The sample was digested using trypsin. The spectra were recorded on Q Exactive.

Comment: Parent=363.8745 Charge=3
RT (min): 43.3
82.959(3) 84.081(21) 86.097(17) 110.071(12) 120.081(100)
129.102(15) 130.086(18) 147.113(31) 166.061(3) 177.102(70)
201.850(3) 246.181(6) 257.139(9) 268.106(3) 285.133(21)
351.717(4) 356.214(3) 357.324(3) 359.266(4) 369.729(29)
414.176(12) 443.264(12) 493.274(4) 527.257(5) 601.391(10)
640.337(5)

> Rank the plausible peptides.
GFFHEILVK (very strong, 99%)

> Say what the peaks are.
| m/z | ion |
|---|---|
| 84.081 | imm K-NH3 |
| 86.097 | imm L/I |
| 110.071 | imm H |
| 120.081 | imm F |
| 129.102 | y1-H2O |
| 130.086 | y1-NH3 |
| 147.113 | y1 |
| 177.102 | a2 |
| 246.181 | y2 |
| 257.139 | int. FH-CO |
| 285.133 | int. FH |
| 359.266 | y3 |
| 369.729 | y6++ |
| 414.176 | int. FHE |
| 443.264 | y7++ |
| 493.274 | int. HEIL |
| 601.391 | y5 |

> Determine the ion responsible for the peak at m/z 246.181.
m/z 246.181 is labelled y2, which refers to the last 2 residues (VK), charge 1+.

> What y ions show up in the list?
y1, y2, y3, y5, y6 and y7.